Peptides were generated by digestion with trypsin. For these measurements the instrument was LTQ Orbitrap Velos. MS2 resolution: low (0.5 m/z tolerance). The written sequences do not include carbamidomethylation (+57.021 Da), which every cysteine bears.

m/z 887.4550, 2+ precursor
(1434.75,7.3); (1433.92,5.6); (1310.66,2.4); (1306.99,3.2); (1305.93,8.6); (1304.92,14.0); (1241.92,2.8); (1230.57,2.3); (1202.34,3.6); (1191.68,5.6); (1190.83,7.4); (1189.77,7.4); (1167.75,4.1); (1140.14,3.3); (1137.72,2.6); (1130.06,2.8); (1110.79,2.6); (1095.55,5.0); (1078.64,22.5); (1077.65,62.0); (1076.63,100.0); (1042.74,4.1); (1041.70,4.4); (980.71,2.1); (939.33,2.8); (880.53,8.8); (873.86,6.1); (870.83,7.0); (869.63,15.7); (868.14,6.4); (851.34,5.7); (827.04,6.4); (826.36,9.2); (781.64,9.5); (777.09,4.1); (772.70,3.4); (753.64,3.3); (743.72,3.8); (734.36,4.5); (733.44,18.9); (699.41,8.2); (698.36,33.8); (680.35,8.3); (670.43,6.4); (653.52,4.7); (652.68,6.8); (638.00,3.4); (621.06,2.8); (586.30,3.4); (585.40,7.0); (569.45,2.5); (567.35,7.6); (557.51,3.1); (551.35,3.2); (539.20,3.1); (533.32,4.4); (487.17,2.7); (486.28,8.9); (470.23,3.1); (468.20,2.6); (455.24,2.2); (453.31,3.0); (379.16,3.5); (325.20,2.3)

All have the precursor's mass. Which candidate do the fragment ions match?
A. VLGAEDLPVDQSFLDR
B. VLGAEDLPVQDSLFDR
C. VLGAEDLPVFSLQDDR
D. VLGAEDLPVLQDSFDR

Candidate C, VLGAEDLPVFSLQDDR. Totals of matched b and y ions: 12 for A, 12 for B, 15 for C and 11 for D.

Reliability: 0.99
Fragment annotation: 533.32 = y4+, 733.44 = y6+, 880.53 = y7+, 1076.63 = y9+, 1189.77 = y10+, 1304.92 = y11+, 1433.92 = y12+, 781.64 = y14++, 470.23 = b5+, 585.40 = b6+, 698.36 = b7+, 1041.70 = b10+, 1241.92 = b12+, 567.35 = b6-H2O+, 680.35 = b7-H2O+, 1110.79 = b11-H2O+, 670.43 = a7+, 586.30 = b6+ isotope, 699.41 = b7+ isotope, 734.36 = y6+ isotope, 1077.65 = y9+ isotope, 1305.93 = y11+ isotope